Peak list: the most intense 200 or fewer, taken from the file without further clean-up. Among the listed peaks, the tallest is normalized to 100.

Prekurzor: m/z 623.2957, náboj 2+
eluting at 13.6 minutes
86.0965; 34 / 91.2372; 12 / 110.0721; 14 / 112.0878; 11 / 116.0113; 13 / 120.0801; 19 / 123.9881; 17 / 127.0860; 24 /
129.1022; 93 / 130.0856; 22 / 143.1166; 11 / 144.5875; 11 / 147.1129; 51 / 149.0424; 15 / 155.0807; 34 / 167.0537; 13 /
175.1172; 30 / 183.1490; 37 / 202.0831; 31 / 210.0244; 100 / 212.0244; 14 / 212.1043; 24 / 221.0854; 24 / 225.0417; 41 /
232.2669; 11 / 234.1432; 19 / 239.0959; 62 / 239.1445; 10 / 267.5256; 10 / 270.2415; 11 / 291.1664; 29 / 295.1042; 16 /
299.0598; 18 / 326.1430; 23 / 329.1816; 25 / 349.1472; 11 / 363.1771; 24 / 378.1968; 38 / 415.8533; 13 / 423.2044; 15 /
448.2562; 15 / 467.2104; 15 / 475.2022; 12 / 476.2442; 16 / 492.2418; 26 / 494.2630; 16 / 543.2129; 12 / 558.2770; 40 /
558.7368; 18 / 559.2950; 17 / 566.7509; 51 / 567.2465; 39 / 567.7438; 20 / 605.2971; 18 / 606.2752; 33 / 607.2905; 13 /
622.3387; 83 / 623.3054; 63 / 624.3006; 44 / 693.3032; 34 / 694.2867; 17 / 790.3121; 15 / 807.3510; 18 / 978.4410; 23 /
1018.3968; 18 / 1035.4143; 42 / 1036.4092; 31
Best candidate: LPGGNNSNNSGSK
Confidence: 99%
Molecular formula: C48H80N18O21
Monoisotopic mass: 1244.5745 Da
Error: +1.8 ppm
Backbone bonds with an ion: 11 of 12
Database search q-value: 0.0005
Protein match: Catenin delta-2 (Ctnnd2, O35927)
Location: 963-975
Organism: Mus musculus
Neutral mass: 1244.577 Da
Residues the ladder does not order: G4-N5
Fragment matches:
* 86.0965 = imm. L/I
* 129.1022 = y1-H2O
* 130.0856 = y1-NH3
* 147.1129 = y1
* 183.1490 = a2
* 212.1043 = internal PGG
* 234.1432 = y2
* 291.1664 = y3
* 326.1430 = internal PGGN
* 378.1968 = y4
* 475.2022 = y5-NH3
* 492.2418 = y5
* 566.7509 = y12++
* 567.2465 = y12++ isotope
* 567.7438 = y12++ 2nd isotope
* 606.2752 = y6
* 693.3032 = y7
* 790.3121 = y8-NH3
* 807.3510 = y8
* 978.4410 = y10
* 1018.3968 = y11-NH3
* 1035.4143 = y11
* 1036.4092 = y11 isotope

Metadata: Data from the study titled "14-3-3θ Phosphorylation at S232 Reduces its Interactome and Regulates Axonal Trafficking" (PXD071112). The sample was taken from Mus musculus. The sample: material: cerebral cortex; genotype: 14-3-3θ S232A knock-in; sex: male; time: 3 months of age; extract: anti-14-3-3θ immunoprecipitation. The protease used was trypsin. The instrument in this experiment was LTQ Orbitrap Velos; ions were fragmented by HCD.